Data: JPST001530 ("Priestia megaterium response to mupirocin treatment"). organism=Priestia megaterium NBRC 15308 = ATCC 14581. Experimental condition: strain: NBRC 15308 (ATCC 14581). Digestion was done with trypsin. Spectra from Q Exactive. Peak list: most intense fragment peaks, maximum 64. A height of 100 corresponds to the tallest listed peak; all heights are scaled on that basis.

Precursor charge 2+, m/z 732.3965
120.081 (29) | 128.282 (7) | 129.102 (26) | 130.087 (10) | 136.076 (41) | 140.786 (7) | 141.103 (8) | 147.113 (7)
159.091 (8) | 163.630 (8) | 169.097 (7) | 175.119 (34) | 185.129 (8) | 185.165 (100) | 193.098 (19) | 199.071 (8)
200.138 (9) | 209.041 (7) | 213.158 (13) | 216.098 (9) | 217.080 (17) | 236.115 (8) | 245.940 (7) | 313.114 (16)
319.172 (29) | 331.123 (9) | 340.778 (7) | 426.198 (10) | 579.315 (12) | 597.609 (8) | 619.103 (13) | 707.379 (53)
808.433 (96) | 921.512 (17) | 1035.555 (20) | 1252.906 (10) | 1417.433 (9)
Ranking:
- VIDTNLTGAFLGSR, probability 0.99
Calculated mass: 1462.7780 Da | Precursor mass error: +0.3 ppm | Bonds covered: 8 of 13 | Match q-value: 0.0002
Peak identities: 185.165 a2, 808.433 y8, 707.379 y7, 175.119 y1, 120.081 immonium F, 319.172 y3, 1035.555 y10, 921.512 y9, 217.080 internal DT, 313.114 internal DTN-H2O, 213.158 b2, 579.315 y5, 216.098 internal TN, 331.123 internal DTN, 199.071 internal DT-H2O